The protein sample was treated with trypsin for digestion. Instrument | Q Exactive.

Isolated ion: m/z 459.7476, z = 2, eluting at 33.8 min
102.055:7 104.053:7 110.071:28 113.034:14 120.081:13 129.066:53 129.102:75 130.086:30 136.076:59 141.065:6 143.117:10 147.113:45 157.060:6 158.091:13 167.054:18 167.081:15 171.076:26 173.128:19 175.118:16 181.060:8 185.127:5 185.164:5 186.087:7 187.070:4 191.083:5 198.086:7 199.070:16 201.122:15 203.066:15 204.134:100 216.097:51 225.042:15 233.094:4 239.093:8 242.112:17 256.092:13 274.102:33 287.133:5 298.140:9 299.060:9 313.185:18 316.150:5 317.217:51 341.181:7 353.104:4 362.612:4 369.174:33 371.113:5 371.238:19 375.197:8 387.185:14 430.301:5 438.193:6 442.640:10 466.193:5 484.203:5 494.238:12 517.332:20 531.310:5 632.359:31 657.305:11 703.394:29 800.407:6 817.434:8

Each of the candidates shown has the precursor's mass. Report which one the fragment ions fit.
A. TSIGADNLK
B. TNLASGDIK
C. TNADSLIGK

TNADSLIGK, option C.

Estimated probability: 99%
Assignments: 129.102 -> y1-H2O, 130.086 -> y1-NH3, 147.113 -> y1, 198.086 -> b2-H2O, 199.070 -> b2-NH3, 204.134 -> y2, 216.097 -> b2, 256.092 -> internal ADS-H2O, 274.102 -> internal ADS, 287.133 -> b3, 298.140 -> internal DSL-H2O, 316.150 -> internal DSL, 317.217 -> y3, 387.185 -> internal ADSL, 430.301 -> y4, 517.332 -> y5, 632.359 -> y6, 703.394 -> y7, 800.407 -> y8-NH3, 817.434 -> y8